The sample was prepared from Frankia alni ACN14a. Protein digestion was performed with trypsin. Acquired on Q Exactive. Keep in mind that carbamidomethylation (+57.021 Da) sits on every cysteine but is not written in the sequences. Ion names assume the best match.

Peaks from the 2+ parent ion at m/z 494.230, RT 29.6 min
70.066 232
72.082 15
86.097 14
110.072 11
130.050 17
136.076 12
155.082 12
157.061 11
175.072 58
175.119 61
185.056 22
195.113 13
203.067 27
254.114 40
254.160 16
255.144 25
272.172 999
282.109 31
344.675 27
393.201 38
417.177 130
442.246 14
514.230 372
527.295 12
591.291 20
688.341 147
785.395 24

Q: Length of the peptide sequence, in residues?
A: Residues: 9.

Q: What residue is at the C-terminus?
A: Arginine (R).

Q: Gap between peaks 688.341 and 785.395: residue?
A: They sit 97.054 apart, and that matches proline (P) (residue mass 97.053).

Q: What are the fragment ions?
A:
- y1 +R, 175.119
- y2 +P, 272.172
- y5 +GFD, 591.291
- y6 +P, 688.341
- y6(2+), 344.675
- y7 +P, 785.395
- y7(2+), 393.201
- b2 +DS, 203.067
- y2-H2O, 254.160
- y2-NH3, 255.144
- b2-H2O, 185.056
- b3-H2O, 282.109
- a2, 175.072
- internal PG, 155.082
- internal PP, 195.113
- internal PGFD, 417.177
- internal PPGFD, 514.230
- P immonium, 70.066

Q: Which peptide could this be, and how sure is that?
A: DSPPGFDPR (very high, 99%)

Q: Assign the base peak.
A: Ion: y2. m/z: 272.172. Corresponds to the last 2 residues (PR), charge 1+.